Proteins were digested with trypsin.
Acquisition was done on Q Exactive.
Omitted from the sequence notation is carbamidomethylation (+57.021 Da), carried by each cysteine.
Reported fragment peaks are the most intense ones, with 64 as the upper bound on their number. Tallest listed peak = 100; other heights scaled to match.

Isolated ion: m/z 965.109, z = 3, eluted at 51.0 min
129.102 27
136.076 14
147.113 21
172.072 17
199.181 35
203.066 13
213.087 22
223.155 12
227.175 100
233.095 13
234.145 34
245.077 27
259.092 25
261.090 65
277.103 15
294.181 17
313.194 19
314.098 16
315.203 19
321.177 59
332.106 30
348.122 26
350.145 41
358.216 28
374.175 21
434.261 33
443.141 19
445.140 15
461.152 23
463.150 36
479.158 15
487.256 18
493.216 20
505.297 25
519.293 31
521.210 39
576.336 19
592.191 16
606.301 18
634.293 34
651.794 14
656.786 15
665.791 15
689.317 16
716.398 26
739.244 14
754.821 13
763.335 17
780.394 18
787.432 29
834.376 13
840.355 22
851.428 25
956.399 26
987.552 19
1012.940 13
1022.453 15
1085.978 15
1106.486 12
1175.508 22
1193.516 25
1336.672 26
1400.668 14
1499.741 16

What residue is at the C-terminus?
That is lysine (K).

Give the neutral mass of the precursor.
The value is 2892.305 Da, the product of (m/z − 1.00728) and 3.

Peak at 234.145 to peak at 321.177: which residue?
For a gap of 87.032, the match is serine (S), with residue mass 87.032.

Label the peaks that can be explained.
y1 +K at 147.113, y2 +S at 234.145, y3 +S at 321.177, y4 +L at 434.261, y5 +A at 505.297, y6 +A at 576.336, y8 +GM[Oxidation] at 780.394, y9 +A at 851.428, y14 at 1400.668, b2 +GN at 172.072, b5 +PDH at 521.210, b6 +I at 634.293, b7 +E at 763.335, b8 +A at 834.376, b11 +SNA at 1106.486, b12 +S at 1193.516, b13^2+ +H at 665.791, b16^2+ +YGE at 840.355, b21^2+ at 1085.978, y1-H2O at 129.102, y8-CH4SO at 716.398, y9-CH4SO at 787.432, y11-CH4SO at 987.552, y14-CH4SO at 1336.672, y15-CH4SO at 1499.741, b12-H2O at 1175.508, b13-H2O^2+ at 656.786, b18-H2O^2+ at 956.399, b19-H2O^2+ at 1012.940, a5 at 493.216, a6 at 606.301, int. PDH at 350.145, imm Y at 136.076

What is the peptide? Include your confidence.
- GNPDHIEASNASHYGEYSIAGM[Oxidation]AALSSK [0.99]

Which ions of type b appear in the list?
b2, b5, b6, b7, b8, b11, b12, b13, b16 and b21.

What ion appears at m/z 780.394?
The ion observed at m/z 780.394 is y8. It represents the last 8 residues (GMAALSSK), charge 1+.

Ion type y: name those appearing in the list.
y1, y2, y3, y4, y5, y6, y8, y9 and y14.